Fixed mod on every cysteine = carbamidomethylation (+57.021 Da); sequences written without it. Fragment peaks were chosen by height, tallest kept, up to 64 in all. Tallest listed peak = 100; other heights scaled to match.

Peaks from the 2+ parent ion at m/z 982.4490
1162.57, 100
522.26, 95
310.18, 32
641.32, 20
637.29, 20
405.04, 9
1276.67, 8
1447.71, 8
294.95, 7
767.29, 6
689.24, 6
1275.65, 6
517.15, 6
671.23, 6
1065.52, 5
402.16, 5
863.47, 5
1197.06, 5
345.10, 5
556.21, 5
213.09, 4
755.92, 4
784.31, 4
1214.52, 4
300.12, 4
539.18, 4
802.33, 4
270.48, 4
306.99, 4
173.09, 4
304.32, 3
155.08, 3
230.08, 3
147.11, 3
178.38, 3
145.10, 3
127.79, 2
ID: ATNDDGDLPSDLIDPDYK, very high, 99%
PTMs: none
Molecular formula: C83H126N20O35
Theoretical neutral mass: 1962.8694 Da
Precursor mass error: +7.1 ppm
Cleavages seen: 11 of 17
Protein: Protein phosphatase 1 regulatory subunit 27 (PPP1R27, Q86WC6)
Protein positions: 125-142
Protein's organism: Homo sapiens
Precursor neutral mass: 1962.883 Da
Fragment assignments:
1162.57	y10
522.26	y4
310.18	y2
641.32	int PSDLID
637.29	y5
1447.71	y13
689.24	b7
1275.65	y11
671.23	b7-H2O
1065.52	y9
402.16	b4
345.10	int NDD
213.09	int DP
784.31	b8-H2O
1214.52	b12
300.12	int PSD
802.33	b8
173.09	b2
155.08	b2-H2O
230.08	int ND
147.11	y1
145.10	a2

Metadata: The sample is from Homo sapiens. The spectra were recorded with HCD fragmentation.